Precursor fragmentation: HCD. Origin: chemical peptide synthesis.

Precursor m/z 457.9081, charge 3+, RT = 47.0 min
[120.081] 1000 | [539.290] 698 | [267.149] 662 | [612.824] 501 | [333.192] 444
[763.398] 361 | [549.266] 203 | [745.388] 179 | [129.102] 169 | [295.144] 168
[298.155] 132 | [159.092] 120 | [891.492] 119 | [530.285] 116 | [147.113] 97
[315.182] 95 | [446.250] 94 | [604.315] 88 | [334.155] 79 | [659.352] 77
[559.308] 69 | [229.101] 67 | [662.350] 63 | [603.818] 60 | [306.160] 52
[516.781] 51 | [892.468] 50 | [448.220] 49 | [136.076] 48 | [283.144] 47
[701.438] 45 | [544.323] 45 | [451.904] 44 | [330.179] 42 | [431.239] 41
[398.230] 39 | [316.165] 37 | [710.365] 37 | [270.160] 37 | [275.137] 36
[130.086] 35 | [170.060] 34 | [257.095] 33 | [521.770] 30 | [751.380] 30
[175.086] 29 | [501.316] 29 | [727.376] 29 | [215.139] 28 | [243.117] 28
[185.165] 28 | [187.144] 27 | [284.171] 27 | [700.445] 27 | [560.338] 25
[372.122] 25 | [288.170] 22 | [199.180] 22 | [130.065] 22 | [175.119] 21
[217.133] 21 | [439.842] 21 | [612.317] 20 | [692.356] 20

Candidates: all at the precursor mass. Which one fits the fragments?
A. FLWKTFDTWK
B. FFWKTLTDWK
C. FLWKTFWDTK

B
b and y ion matches: 6 for A, 13 for B and 5 for C.

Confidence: near certain, 99%
Matched peaks: imm F 120.081 | y(8)²⁺ 539.290 | a(2) 267.149 | y(9)²⁺ 612.824 | y(2) 333.192 | y(6) 763.398 | y(4) 549.266 | y(6)-H2O 745.388 | y(1)-H2O 129.102 | b(2) 295.144 | imm W 159.092 | y(7) 891.492 | y(8)-H2O²⁺ 530.285 | y(1) 147.113 | y(2)-H2O 315.182 | y(7)²⁺ 446.250 | y(9)-NH3²⁺ 604.315 | internal FW 334.155 | y(5) 662.350 | y(9)-H2O²⁺ 603.818 | internal FW-CO 306.160 | y(3) 448.220 | p-H2O³⁺ 451.904 | y(2)-NH3 316.165 | b(5) 710.365 | y(4)²⁺ 275.137 | y(1)-NH3 130.086 | internal TL 215.139 | internal TL-CO 187.144 | b(5)-H2O 692.356